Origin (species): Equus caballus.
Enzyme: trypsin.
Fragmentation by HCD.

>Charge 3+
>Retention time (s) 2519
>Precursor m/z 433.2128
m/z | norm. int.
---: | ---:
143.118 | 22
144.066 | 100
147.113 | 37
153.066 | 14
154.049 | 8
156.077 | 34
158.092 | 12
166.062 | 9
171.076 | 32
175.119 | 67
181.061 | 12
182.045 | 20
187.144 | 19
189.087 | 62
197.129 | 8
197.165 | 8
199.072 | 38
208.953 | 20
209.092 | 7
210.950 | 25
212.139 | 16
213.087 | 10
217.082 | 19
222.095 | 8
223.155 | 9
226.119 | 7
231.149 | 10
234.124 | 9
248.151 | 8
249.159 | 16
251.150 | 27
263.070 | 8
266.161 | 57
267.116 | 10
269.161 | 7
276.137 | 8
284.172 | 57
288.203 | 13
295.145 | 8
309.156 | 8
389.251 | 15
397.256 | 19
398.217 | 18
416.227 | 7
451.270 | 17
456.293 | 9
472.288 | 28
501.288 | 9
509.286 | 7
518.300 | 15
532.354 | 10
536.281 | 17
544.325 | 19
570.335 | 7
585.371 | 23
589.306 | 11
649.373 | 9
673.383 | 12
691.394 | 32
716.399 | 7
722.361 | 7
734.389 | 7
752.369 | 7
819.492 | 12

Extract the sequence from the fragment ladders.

The uncharged mass of the precursor at m/z 433.2128 (3+) is 1296.617 Da.

y ladder, starting at 19.018 for water plus a proton, read from the C-terminus:
y1 147.113: +128.095 = K
y2 284.172: +137.059 = H
y3 397.256: +113.084 = L/I
y4 544.325: +147.069 = F
y5 691.394: +147.069 = F
y6 819.492: +128.098 = K
Last y ion to MH+: 478.13 = an unread stretch

So far the sequence reads <gap 478.13>KFFLHK, with masses in place of the unread parts. L is written for L/I.

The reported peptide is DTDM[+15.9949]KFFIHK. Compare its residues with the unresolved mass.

DTDM[+15.9949] accounts for the 478.13 gap (calc. 478.137).
The peptide's calculated mass is 1296.617 Da.

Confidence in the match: 0.99
Fragment annotation: [(189.087, "a2"), (266.161, "y2-H2O"), (284.172, "y2"), (199.072, "b2-H2O"), (147.113, "y1"), (691.394, "y5"), (544.325, "y4"), (397.256, "y3"), (217.082, "b2"), (398.217, "FIH internal"), (819.492, "y6")]